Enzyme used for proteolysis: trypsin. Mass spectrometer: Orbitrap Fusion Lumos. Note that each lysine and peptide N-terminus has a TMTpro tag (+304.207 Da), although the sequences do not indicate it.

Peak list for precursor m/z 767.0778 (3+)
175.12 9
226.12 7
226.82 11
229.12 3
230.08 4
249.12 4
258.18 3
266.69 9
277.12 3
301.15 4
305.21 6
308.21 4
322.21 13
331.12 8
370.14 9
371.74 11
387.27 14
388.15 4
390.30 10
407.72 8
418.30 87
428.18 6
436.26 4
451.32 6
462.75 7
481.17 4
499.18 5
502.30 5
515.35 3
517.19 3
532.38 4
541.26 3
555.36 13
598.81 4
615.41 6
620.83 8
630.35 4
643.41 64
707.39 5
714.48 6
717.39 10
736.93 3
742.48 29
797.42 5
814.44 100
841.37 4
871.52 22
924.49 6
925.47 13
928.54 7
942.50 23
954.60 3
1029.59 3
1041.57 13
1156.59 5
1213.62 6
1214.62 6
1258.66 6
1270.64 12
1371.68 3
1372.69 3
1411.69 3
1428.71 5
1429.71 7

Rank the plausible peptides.
  LPQVEGTGGDVQPSQDLVR 99%

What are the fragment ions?
y7 at 814.44 | b1 at 418.30 | b3 at 643.41 | b4 at 742.48 | y8 at 942.50 | b5 at 871.52 | y3 at 387.27 | y8-NH3 at 925.47 | y9 at 1041.57 | y12 at 1270.64 | a1 at 390.30 | y6 at 717.39 | y1 at 175.12 | int. SQD at 331.12 | y7++ at 407.72 | b6 at 928.54 | y14 isotope at 1429.71 | int. PQ at 226.12 | y8-H2O++ at 462.75 | y11 isotope at 1214.62 | b10 at 1258.66 | a3 at 615.41 | y11 at 1213.62 | tag ion at 305.21 | a4 at 714.48 | y8-H2O at 924.49 | int. PSQD at 428.18 | y4 at 502.30 | y7-NH3 at 797.42 | y14 at 1428.71 | y10 at 1156.59 | y5 at 630.35 | int. GGD at 230.08 | int. VE at 229.12 | int. PSQDL at 541.26 | b2 at 515.35 | y13 isotope at 1372.69 | y13 at 1371.68 | b7 at 1029.59

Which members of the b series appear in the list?
b1, b2, b3, b4, b5, b6, b7 and b10.